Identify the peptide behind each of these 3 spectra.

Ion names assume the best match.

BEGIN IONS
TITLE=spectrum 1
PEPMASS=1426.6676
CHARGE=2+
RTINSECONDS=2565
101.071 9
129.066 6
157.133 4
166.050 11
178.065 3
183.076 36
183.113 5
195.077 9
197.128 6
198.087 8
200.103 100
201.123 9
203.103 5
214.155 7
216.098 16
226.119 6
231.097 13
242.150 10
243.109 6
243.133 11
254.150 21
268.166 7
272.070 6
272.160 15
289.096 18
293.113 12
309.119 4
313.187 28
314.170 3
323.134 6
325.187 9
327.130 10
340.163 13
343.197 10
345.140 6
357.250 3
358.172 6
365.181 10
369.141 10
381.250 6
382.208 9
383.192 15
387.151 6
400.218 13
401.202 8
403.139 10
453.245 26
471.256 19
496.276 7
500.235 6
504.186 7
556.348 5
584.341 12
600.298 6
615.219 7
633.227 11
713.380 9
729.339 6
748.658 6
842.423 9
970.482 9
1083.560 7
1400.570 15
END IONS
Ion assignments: y11 1400.570, b2 +AQ 200.103, b3 +I 313.187, b4 +S 400.218, b5 +A 471.256, b6 +L 584.341, b7 +E 713.380, b8 +E 842.423, b9 +Q 970.482, b10 +L 1083.560, y2-H2O 293.113, b2-NH3 183.076, b4-H2O 382.208, b4-NH3 383.192, b5-H2O 453.245, a6 556.348, IS-H2O internal 183.113, NT-H2O internal 198.087, IS internal 201.123, ET-CO internal 203.103, QI-CO internal 214.155, NT internal 216.098, ET internal 231.097, QI internal 242.150, QN internal 243.109, LE internal 243.133, ISA-H2O internal 254.150, ISA internal 272.160, C[Carbamidomethyl]Q internal 289.096, ALE internal 314.170, NTE-H2O internal 327.130, NTE internal 345.140, EEQ-H2O internal 369.141, EEQ internal 387.151, SALE internal 401.202, C[Carbamidomethyl]QN internal 403.139, LEEQ internal 500.235, C[Carbamidomethyl]QNT internal 504.186, imm. Q 101.071
Candidate sequences:
1. AQISALEEQLQQIRAETEC[Carbamidomethyl]QNTEY (0.90)
PTMs: carbamidomethylation on C19; Explained intensity: 76%; Cleavages seen: 10 of 23; Species: Homo sapiens; Observed mass: 2851.321 Da

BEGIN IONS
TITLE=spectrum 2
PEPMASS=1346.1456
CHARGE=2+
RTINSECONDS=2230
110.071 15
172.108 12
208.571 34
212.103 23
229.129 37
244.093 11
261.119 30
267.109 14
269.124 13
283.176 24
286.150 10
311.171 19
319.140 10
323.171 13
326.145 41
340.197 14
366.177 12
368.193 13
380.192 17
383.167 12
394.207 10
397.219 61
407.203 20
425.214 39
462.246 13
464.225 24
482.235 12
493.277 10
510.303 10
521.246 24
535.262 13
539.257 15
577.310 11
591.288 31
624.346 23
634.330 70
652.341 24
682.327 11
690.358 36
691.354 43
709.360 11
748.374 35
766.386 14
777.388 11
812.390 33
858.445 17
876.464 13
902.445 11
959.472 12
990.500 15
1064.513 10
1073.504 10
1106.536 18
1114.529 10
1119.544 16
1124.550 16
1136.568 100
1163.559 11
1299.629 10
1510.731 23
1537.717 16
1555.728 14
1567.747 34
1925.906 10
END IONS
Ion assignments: y2 +NQ 261.119, y7 812.390, y11 1136.568, y12 +Y 1299.629, y15 +PGG 1510.731, y16 +G 1567.747, y20 1925.906, b3 +GGP 212.103, b4 +G 269.124, b5 +G 326.145, b6 +V 425.214, b7 +G 482.235, b8 +G 539.257, b9 +L 652.341, b10 +G 709.360, b11 +G 766.386, b15 1124.550, b20 1555.728, b26 2+ 1073.504, y2-NH3 244.093, y11-NH3 1119.544, b6-H2O 407.203, b7-H2O 464.225, b8-H2O 521.246, b9-H2O 634.330, b10-H2O 691.354, b11-H2O 748.374, b13-H2O 902.445, b14-H2O 959.472, b15-H2O 1106.536, b16-H2O 1163.559, b20-H2O 1537.717, a6 397.219, a9 624.346, HE internal 267.109, PGGV internal 311.171, GGFG internal 319.140, HEV internal 366.177, PGGVG internal 368.193, IHE internal 380.192, PGGIH internal 462.246, PGGIHE internal 591.288, imm. H 110.071
Candidate sequences:
1. GGPGGVGGLGGPGGFGPGGYPGGIHEVSVNQ (0.99)
PTMs: none; Explained intensity: 75%; Cleavages seen: 16 of 30; Species: Homo sapiens; Observed mass: 2690.277 Da

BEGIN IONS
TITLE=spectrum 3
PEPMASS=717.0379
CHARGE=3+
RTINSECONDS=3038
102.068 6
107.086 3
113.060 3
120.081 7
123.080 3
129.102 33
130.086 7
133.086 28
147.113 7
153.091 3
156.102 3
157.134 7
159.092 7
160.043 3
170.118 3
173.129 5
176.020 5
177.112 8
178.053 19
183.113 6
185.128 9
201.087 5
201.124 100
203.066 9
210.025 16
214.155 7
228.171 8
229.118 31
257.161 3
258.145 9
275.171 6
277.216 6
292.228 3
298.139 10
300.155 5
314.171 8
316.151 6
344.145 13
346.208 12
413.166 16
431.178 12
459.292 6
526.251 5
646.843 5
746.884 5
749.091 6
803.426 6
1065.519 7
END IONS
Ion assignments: y1 +K 147.113, y2 +Q 275.171, y3 +A 346.208, y4 +I 459.292, y9 1065.519, y11 2+ +VK 646.843, y13 2+ +AE 746.884, y14 2+ +I 803.426, b2 +DL 229.118, b3 +D 344.145, b4 +S 431.178, y1-H2O 129.102, y1-NH3 130.086, y2-H2O 257.161, y2-NH3 258.145, b4-H2O 413.166, b5-H2O 526.251, a2 201.124, a3 316.151, IA-CO internal 157.134, IA internal 185.128, AE internal 201.087, DS internal 203.066, VK internal 228.171, AEV internal 300.155, IAE internal 314.171
Candidate sequences:
1. DLDSIIAEVKAQYEDIAQK (0.99)
PTMs: none; Explained intensity: 68%; Cleavages seen: 11 of 18; Species: Homo sapiens; Observed mass: 2148.092 Da

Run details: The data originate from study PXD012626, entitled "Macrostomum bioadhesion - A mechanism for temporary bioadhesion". Biological source: Macrostomum lignano. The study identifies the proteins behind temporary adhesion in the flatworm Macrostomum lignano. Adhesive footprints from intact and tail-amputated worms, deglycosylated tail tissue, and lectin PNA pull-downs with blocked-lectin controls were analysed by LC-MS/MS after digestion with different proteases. The sample: strain: DV1; material: adhesive footprints. The digestion used chymotrypsin. Spectra were acquired by HCD fragmentation; the instrument was Q Exactive.